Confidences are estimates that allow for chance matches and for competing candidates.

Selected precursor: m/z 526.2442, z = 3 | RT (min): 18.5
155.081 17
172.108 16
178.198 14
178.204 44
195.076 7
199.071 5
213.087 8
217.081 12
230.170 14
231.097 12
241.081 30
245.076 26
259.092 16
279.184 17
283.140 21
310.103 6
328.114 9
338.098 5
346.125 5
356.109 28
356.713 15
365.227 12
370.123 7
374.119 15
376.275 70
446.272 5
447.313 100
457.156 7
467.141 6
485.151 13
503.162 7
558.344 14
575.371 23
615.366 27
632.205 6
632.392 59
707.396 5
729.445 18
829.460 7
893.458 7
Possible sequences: {"EEDEEESPGQAK[TMT6plex]": "secure, 99%"}
Mods: a TMT 6/10/11-plex tag on K12; Molecular formula: C61[13C]4H102N15[15N]O29; Calculated monoisotopic mass: 1575.7103 Da; Mass error: +0.3 ppm; Explained intensity: 77%; Bonds covered: 9 of 11; Protein: Calreticulin (Calr, P14211); Position in protein: 402-413; Precursor neutral mass: 1575.711 Da; Residues whose order the peaks leave open: E6-S7
Annotated peaks:
internal PG	155.08
internal ES-H2O	199.07
internal ES	217.08
tag ion	230.17
a2	231.10
b2-H2O	241.08
internal ED	245.08
b2	259.09
internal PGQ	283.14
a3	346.13
b3-H2O	356.11
y5-NH3^2+	356.71
y5^2+	365.23
b3	374.12
y1	376.28
y2	447.31
b4-H2O	485.15
b4	503.16
y3-NH3	558.34
y3	575.37
y4-NH3	615.37
b5	632.21
y4	632.39
y5	729.45

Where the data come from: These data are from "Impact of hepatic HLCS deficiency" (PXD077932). Taxon: Mus musculus. Sample conditions: run type: fraction series; material: liver; genotype: Hlcs floxed; time: 24 h fasted; tmt mix: eGFP-injected control and iCre-injected Hlcs liver knockout; fraction: 7. Cleaved with trypsin. The peptide ions were fragmented by HCD; the mass spectrometer was Orbitrap Fusion Lumos.